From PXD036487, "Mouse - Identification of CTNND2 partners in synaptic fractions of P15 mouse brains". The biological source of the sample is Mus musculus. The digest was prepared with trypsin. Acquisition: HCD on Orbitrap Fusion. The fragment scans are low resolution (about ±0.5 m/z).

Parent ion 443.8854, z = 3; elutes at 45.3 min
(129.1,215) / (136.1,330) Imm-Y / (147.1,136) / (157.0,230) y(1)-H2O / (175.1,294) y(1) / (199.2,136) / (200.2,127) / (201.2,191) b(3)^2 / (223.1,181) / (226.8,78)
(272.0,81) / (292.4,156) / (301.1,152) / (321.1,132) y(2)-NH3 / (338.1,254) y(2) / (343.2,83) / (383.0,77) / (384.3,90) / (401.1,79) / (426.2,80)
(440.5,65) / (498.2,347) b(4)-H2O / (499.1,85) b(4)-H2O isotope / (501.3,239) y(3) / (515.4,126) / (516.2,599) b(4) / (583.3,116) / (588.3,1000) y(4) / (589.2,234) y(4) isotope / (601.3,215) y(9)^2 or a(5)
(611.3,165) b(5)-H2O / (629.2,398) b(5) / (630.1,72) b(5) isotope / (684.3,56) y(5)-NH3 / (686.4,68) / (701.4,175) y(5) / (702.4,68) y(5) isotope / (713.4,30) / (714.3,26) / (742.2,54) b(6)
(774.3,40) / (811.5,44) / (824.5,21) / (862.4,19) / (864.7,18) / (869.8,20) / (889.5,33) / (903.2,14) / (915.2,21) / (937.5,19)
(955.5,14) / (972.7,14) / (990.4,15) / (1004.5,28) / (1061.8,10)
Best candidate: EDRDILSYYR
Probability correct: 99%
Molecular formula: C58H88N16O20; Matched intensity: 68%; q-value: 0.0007; Protein match: Inositol 1,4,5-trisphosphate-gated calcium channel ITPR1 (Itpr1, P11881); Organism: Mus musculus